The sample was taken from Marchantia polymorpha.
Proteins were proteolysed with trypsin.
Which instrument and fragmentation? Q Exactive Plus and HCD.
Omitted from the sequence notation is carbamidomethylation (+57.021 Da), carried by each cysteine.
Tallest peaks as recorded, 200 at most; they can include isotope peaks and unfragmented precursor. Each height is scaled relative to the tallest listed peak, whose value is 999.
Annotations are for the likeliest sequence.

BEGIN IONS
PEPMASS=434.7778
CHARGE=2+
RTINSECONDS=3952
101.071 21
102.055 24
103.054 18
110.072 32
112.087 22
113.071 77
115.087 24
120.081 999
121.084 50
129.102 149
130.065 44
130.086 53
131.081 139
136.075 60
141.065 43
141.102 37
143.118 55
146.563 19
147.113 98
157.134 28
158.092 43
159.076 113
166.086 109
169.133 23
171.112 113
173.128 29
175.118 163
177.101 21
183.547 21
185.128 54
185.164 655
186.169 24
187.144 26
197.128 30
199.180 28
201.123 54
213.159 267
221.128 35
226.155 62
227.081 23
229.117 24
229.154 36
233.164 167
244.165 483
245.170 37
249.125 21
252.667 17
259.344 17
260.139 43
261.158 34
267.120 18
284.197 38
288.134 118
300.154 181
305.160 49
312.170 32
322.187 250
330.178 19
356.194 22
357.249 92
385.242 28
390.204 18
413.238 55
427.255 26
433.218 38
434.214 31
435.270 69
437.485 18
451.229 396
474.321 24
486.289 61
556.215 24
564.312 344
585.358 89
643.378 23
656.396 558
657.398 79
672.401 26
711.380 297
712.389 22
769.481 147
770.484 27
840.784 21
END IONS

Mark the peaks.
147.113 = y1 | 244.165 = y2 | 357.249 = y3 | 486.289 = y4 | 585.358 = y5 | 656.396 = y6 | 769.481 = y7 | 385.242 = y7++ | 213.159 = b2 | 284.197 = b3 | 129.102 = y1-H2O | 130.086 = y1-NH3 | 226.155 = y2-H2O | 185.164 = a2 | 300.154 = internal AVE | 413.238 = internal LAVE | 102.055 = imm. E | 186.169 = a2 isotope | 245.170 = y2 isotope | 657.398 = y6 isotope | 770.484 = y7 isotope

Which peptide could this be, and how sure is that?
VLAVELPK
Match probability: 0.99

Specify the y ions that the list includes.
y1, y2, y3, y4, y5, y6 and y7.